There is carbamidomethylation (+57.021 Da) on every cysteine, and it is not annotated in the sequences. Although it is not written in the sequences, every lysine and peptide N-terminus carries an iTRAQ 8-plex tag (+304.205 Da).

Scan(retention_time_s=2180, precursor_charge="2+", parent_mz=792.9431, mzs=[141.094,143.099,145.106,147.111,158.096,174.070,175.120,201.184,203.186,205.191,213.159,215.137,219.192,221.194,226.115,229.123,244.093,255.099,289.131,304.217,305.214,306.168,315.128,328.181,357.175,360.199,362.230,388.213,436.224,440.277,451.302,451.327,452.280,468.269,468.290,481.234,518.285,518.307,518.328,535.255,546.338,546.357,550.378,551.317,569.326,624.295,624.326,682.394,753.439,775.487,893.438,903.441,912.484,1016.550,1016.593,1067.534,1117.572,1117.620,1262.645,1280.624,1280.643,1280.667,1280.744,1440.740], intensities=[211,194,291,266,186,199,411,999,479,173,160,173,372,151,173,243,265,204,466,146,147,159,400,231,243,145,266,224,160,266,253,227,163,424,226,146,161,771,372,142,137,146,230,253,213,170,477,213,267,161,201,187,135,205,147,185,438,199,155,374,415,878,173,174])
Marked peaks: 175.12 is y1 | 518.31 is y4 | 1016.55 is y9 | 1117.62 is y10 | 468.27 is b1 | 569.33 is b2 | 682.39 is b3 | 753.44 is b4 | 289.13 is y2-NH3 | 551.32 is b2-H2O | 440.28 is a1 | 315.13 is internal AQD | 357.18 is internal QDL
Assignment: YTLAAQDLVMR, 0.99
Formula: C63[13C]7H117N18[15N]O20S; Precursor error: +4.3 ppm; Matched intensity: 25%; Cleavages seen: 6 of 10; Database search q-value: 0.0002; Source protein: Protein phosphatase 1H (Ppm1h, Q5M821); Order not shown by the fragments: A5-D7, L8-M10

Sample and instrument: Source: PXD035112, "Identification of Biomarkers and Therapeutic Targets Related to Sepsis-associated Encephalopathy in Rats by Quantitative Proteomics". The sample comes from Rattus norvegicus. Sample details: strain: Sprague-Dawley; material: whole brain tissue; time: 24 h after surgery; mixed groups: cecal ligation and puncture sepsis and sham surgery. Enzyme used for proteolysis: trypsin. Acquired on TripleTOF 5600.